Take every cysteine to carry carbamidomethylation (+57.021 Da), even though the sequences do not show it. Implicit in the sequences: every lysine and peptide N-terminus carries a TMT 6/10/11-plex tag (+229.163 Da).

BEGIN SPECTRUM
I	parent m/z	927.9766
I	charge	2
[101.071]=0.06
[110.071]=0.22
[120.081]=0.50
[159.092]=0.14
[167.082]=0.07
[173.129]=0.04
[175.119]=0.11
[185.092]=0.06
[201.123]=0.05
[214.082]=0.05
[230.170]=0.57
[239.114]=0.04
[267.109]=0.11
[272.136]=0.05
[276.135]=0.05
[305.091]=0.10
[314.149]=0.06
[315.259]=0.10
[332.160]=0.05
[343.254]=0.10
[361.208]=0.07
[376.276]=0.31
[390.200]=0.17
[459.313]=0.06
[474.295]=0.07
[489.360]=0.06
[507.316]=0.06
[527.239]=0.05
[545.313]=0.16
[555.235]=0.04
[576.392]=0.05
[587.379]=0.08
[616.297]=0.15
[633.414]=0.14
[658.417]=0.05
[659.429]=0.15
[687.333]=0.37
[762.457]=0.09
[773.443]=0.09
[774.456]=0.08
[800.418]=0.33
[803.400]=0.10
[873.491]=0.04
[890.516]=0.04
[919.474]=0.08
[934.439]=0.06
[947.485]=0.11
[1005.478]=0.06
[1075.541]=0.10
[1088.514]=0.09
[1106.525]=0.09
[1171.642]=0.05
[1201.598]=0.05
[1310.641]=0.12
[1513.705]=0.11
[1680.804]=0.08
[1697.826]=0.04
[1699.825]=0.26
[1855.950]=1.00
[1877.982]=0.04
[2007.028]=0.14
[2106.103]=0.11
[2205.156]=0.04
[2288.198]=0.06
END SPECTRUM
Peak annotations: 120.081 imm. F, 175.119 y1+, 230.170 tag ion, 272.136 y2-NH3+, 315.259 a1+, 343.254 b1+, 545.313 b3+, 803.400 b5+, 934.439 b6+, 1005.478 b7+, 1088.514 b8-H2O+, 1106.525 b8+, 1201.598 b9-H2O+, 1310.641 y11+
Suggested sequence: LSDEEMATILSFNR (prob. 99%)
Molecular formula: C77[13C]4H132N19[15N]O27S; Precursor error: -0.5 ppm; Share of listed intensity explained: 27%; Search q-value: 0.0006; Neutral mass: 1853.939 Da; Order not shown by the fragments: S2-D3, I9-N13

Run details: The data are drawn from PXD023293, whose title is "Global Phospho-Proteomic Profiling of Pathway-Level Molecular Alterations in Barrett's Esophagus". Biological source: Homo sapiens. The sample: material: esophageal biopsy; multiplexed: Barrett's esophagus, paired adjacent normal and non-Barrett's control biopsies. Protein cleavage by trypsin. Spectra were acquired on Q Exactive HF-X. Processing: isotope clusters collapsed and converted to charge 1; other peaks left as measured.